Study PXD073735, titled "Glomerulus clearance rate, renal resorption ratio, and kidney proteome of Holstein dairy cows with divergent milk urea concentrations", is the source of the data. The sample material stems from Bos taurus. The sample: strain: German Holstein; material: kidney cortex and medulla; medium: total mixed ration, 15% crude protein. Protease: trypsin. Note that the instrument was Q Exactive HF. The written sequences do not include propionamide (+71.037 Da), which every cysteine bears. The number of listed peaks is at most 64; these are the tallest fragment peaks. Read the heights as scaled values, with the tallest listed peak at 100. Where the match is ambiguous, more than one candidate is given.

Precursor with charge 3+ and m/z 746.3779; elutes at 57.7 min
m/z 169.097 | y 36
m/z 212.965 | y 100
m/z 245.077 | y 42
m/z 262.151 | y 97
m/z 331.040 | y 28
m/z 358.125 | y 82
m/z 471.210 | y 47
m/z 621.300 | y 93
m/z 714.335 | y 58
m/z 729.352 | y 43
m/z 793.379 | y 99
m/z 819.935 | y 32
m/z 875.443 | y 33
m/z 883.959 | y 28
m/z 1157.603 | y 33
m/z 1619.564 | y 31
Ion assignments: 169.097 int(AP); 245.077 int(ED); 262.151 y2; 358.125 b3; 471.210 b4; 621.300 y5; 793.379 y7; 819.935 y14++; 875.443 y15-NH3++; 883.959 y15++
Rank 1: [+42.0106]-AEDIQAKIKNYQTAPFDSR (probable, 90%)
PTMs: acetylation on the N-terminus | Chemical formula: C98H153N27O33 | Precursor mass error: -0.2 ppm | Share of listed intensity explained: 67% | Bonds covered: 6 of 18 | Protein: Cytochrome c oxidase subunit 6B1 (COX6B1, P00429) | Protein positions: 2-20 | Species: Bos taurus